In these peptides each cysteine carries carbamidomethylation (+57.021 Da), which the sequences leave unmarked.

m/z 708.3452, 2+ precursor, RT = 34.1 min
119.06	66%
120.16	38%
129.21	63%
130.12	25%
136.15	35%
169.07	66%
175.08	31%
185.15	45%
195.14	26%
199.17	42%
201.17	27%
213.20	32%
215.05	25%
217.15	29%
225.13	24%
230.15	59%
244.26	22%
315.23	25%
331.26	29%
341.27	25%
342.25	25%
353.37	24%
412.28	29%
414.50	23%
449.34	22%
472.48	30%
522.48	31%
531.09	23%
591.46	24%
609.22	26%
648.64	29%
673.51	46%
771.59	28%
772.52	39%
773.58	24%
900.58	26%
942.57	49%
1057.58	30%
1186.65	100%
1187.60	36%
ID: TQEDGLVTFYSR
Est. probability: 99%
Modifications: none
Elemental formula: C62H94N16O22
Protein match: Histidine biosynthesis bifunctional protein HisIE (hisI, P57207)
Position in protein: 45-56
Measured neutral mass: 1414.676 Da
Order not shown by the fragments: T1-Q2, G5-L6, T8-S11
Peak labels: {"120.16": "imm(F)", "136.15": "imm(Y)", "175.08": "y(1)+", "213.20": "b(2)-NH3+", "230.15": "b(2)+", "244.26": "y(2)-H2O+", "331.26": "a(3)+", "341.27": "b(3)-H2O+", "342.25": "b(3)-NH3+", "673.51": "y(5)+", "772.52": "y(6)+", "773.58": "y(6)+ M+1", "942.57": "y(8)+", "1057.58": "y(9)+", "1186.65": "y(10)+", "1187.60": "y(10)+ M+1"}

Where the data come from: The sample derives from Buchnera aphidicola str. APS (Acyrthosiphon pisum). Tests a procedure to isolate flagellum basal body complexes from the membrane of the aphid endosymbiont Buchnera aphidicola. Samples were taken at five successive purification steps (lysate, pH 10, first spin, third spin, final pellet) and analysed by proteomics to follow the enrichment of flagellum-related proteins. Experimental condition: strain: APS (symbiont of Acyrthosiphon pisum); material: Buchnera cells isolated from pea aphids; host: Acyrthosiphon pisum line LSR1, 4th instar. The protein sample was treated with trypsin for digestion. Source instrument: Orbitrap Fusion. MS2 resolution: low (0.5 m/z tolerance).